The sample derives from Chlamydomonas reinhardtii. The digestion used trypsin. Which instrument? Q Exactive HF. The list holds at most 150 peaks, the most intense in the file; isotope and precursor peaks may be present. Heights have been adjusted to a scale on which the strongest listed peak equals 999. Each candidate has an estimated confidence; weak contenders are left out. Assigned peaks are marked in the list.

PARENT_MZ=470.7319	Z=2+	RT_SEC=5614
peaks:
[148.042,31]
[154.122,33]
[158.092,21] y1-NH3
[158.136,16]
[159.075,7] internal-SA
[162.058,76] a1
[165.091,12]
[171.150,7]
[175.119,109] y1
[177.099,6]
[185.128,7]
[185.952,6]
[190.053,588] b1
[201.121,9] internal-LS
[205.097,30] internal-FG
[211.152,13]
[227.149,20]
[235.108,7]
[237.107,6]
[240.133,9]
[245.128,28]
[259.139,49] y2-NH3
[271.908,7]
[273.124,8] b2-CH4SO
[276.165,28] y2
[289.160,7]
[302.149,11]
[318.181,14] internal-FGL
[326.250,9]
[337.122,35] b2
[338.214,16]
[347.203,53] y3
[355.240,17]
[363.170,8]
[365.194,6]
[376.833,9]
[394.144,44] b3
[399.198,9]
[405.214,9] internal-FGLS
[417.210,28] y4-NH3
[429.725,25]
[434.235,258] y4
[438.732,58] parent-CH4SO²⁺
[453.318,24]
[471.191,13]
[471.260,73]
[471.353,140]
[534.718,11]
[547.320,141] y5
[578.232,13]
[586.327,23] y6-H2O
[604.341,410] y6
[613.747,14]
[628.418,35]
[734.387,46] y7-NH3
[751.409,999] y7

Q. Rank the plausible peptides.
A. {"[Acetyl]-M[Oxidation]FGLSATR": "very high, 99%"}

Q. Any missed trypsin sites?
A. Zero.

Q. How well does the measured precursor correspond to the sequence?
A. Taking 470.7315 as the calculated m/z, the error equals +0.9 ppm.